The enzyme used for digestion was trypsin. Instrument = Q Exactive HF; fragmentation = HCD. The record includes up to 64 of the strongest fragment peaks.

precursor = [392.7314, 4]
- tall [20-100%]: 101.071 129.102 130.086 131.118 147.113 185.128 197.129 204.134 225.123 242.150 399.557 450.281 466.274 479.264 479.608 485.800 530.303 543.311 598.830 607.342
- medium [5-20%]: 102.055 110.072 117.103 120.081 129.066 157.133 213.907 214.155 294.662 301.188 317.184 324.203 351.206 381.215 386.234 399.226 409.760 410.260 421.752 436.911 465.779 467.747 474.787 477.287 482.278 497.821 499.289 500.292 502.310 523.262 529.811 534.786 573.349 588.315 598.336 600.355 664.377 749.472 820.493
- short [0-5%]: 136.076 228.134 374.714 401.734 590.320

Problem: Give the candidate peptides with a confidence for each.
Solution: IQLQDAGRIAAQRK
Probability correct: 99%
Lower-ranked matches: none

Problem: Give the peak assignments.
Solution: 101.07 = imm Q; 129.07 = internal AG; 129.10 = y1-H2O; 130.09 = y1-NH3; 147.11 = y1; 157.13 = internal IA-CO; 185.13 = internal IA; 214.16 = a2; 225.12 = b2-NH3; 242.15 = b2; 324.20 = y9+++; 450.28 = y8++; 477.29 = y9-NH3++; 485.80 = y9++; 502.31 = y4; 543.31 = y10++; 573.35 = y5; 598.34 = y11-H2O++; 598.83 = y11-NH3++; 607.34 = y11++

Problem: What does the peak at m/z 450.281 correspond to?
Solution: The ion y8++ accounts for m/z 450.281: the last 8 residues (GRIAAQRK), charge 2+.

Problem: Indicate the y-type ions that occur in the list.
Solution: y1, y4, y5, y8, y9, y10 and y11.

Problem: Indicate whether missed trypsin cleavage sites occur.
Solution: The peptide has 2, after R8 and R13.